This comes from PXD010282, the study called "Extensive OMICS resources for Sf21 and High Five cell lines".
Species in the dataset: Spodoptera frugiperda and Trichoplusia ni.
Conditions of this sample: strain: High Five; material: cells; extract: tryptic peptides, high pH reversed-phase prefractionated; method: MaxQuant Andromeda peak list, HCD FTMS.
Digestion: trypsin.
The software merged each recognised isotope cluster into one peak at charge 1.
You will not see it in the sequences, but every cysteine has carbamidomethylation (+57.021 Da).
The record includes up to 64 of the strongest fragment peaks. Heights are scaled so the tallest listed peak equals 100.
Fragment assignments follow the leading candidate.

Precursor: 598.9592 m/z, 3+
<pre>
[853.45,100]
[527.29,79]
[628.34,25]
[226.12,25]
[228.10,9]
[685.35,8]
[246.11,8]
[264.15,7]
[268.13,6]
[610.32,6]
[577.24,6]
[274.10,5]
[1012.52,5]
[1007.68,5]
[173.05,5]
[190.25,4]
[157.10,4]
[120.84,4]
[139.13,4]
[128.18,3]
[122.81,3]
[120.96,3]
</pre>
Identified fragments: 173.05 (b2+), 226.12 (int(PQ)), 246.11 (a3+), 264.15 (y5++), 274.10 (b3+), 527.29 (y5+), 610.32 (y6-H2O+), 628.34 (y6+), 853.45 (y8+)
Best candidate: DGTPSTPQGTPQTPGTPR
Certainty: high, 90%
Alternatives: none
PTMs: none; Formula: C74H119N23O29; Precursor mass error: +0.8 ppm; Protein match: DNA replication licensing factor MCM4 (LOC113503128, A0A7E5WIZ7); Residues: 45-62; Species: Trichoplusia ni; Neutral mass: 1793.856 Da; Order not fixed by the main ion series: D1-G2, P4-T10, P11-Q12, P14-R18